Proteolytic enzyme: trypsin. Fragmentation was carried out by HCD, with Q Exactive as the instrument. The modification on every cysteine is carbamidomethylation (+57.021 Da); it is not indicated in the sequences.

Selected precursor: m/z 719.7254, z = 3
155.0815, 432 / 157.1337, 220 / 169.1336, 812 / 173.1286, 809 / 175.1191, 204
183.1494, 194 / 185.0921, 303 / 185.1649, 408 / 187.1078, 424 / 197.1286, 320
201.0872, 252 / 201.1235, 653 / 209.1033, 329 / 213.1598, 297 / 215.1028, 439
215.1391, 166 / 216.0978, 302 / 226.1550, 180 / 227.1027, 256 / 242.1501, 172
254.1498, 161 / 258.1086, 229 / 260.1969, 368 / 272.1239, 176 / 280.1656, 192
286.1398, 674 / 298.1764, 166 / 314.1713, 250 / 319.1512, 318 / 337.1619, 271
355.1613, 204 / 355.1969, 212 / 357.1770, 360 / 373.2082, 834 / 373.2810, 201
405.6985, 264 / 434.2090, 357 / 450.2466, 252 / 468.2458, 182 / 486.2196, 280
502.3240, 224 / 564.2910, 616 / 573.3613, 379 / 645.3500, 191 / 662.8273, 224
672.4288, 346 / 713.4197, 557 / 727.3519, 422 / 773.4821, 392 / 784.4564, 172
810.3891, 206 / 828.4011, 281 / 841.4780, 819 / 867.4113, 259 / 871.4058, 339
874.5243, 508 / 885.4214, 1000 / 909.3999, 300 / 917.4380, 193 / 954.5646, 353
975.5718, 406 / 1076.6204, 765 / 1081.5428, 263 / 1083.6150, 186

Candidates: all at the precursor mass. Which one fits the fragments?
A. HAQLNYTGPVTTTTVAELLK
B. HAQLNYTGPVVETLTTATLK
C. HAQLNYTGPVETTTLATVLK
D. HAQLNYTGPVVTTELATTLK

The answer is A, HAQLNYTGPVTTTTVAELLK. b and y ions matched to peaks: 17 for A, 10 for B, 10 for C and 10 for D.

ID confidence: very strong
Marked peaks:
260.1969 → y2
373.2810 → y3
502.3240 → y4
573.3613 → y5
672.4288 → y6
773.4821 → y7
874.5243 → y8
975.5718 → y9
1076.6204 → y10
209.1033 → b2
337.1619 → b3
450.2466 → b4
564.2910 → b5
727.3519 → b6
828.4011 → b7
885.4214 → b8
1081.5428 → b10
319.1512 → b3-H2O
810.3891 → b7-H2O
405.6985 → b7-H2O++
867.4113 → b8-H2O
434.2090 → b8-H2O++
254.1498 → int. GPV
280.1656 → int. PVT-H2O
298.1764 → int. PVT
314.1713 → int. AEL
355.1969 → int. TGPV
373.2082 → int. TTVA
Likely co-fragmented peptide: DVAAELGAPEQLVK, 2+, precursor 720.39. Ions: b2 215.1028, b3 286.1398, b4 357.1770, b5 486.2196, y6 713.4197, y7 784.4564, y8 841.4780, y9 954.5646